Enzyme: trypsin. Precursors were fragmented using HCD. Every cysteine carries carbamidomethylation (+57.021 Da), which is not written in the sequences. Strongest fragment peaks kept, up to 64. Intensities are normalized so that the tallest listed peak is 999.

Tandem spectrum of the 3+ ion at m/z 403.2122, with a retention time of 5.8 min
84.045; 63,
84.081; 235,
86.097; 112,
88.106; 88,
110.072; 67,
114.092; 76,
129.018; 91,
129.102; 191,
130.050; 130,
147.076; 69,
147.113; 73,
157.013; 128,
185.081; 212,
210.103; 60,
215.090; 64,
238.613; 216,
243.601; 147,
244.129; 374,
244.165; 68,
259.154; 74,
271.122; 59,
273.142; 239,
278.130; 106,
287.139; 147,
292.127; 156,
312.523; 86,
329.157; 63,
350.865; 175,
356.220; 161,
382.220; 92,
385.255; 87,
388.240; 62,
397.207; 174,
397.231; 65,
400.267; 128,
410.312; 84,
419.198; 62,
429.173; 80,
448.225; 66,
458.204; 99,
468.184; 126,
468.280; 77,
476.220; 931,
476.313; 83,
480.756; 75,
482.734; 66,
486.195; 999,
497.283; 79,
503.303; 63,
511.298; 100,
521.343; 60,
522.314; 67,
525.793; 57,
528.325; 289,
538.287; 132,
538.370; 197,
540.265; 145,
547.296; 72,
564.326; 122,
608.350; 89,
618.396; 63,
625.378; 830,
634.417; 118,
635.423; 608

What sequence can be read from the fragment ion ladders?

Precursor: m/z 403.2122; charge: 3+; neutral mass: 1206.615 Da.

y ladder, read from the C-terminal end, beginning with water plus a proton (19.018):
y1 147.113: +128.095 = K
y2 244.165: +97.052 = P
y3 400.267: +156.102 = R
y4 528.325: +128.058 = Q
y5 625.378: +97.053 = P
From the last y ion to the whole peptide (MH+): 582.24 = a stretch that the mass alone does not identify

The b series goes from the N-terminus, and its starting value is a proton (1.007):
b? 429.173: +428.166 = a stretch that the mass alone does not identify
b? 486.195: +57.022 = G

Given the precursor mass, the b ion at 486.195 and the y ion at 625.378 break bonds that are 97.06 apart: P

These steps get as far as [gap 428.166]GPPQRPK, leaving the gaps open.

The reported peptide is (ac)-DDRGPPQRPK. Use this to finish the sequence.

428.166 = (ac)-DDR (calculated 428.166)
Total: 1206.611 Da calculated, 1206.615 Da from the precursor.

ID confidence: confident
Fragment ions: {"y1": 147.113, "y2": 244.165, "y3": 400.267, "y4": 528.325, "y5": 625.378, "y8++": 468.280, "y8+++": 312.523, "y9++": 525.793, "y9+++": 350.865, "b3": 429.173, "b3++": 215.090, "b4": 486.195, "b4++": 243.601, "b5++": 292.127, "b8++": 482.734, "y1-H2O": 129.102, "y4-NH3": 511.298, "y5-NH3": 608.350, "b4-H2O": 468.184, "a1": 130.050, "precursor-H2O+++": 397.207, "DRG internal": 329.157, "PQR internal": 382.220, "imm. Q-NH3": 84.045, "imm. K-NH3": 84.081}